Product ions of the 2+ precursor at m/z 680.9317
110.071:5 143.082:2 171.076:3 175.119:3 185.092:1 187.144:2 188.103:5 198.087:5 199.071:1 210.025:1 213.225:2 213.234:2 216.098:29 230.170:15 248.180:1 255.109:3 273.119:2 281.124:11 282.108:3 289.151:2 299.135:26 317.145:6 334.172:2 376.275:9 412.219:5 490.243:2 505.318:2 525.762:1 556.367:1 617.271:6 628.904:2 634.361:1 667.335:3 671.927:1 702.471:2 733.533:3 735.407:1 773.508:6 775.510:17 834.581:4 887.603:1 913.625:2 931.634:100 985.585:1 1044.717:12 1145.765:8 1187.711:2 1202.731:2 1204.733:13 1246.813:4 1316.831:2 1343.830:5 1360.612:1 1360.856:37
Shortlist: {"NTTIPTK[+229.1629]K[+229.1629]": "99%"}
Molecular formula: C55[13C]8H111N13[15N]2O17; Bonds covered: 7 of 7; Protein match: Stress-70 protein, mitochondrial (HSPA9, P38646)
Ions assigned:
188.103 a2
198.087 b2-H2O
199.071 b2-NH3
216.098 b2
230.170 cleaved tag
289.151 a3
299.135 b3-H2O
317.145 b3
376.275 y1
412.219 b4-H2O
556.367 int PTK[+229.1629]
671.927 prec-H2O++
733.533 y2
834.581 y3
913.625 y4-H2O
931.634 y4
985.585 b7
1044.717 y5
1145.765 y6
1246.813 y7
1360.856 prec

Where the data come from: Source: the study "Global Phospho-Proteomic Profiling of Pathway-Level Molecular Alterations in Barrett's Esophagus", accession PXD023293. Source organism: Homo sapiens. Sample details: material: esophageal biopsy; multiplexed: Barrett's esophagus, paired adjacent normal and non-Barrett's control biopsies. Digested with trypsin. MS/MS acquired on Q Exactive HF-X. Note that fragments of known charge are reported as if singly charged.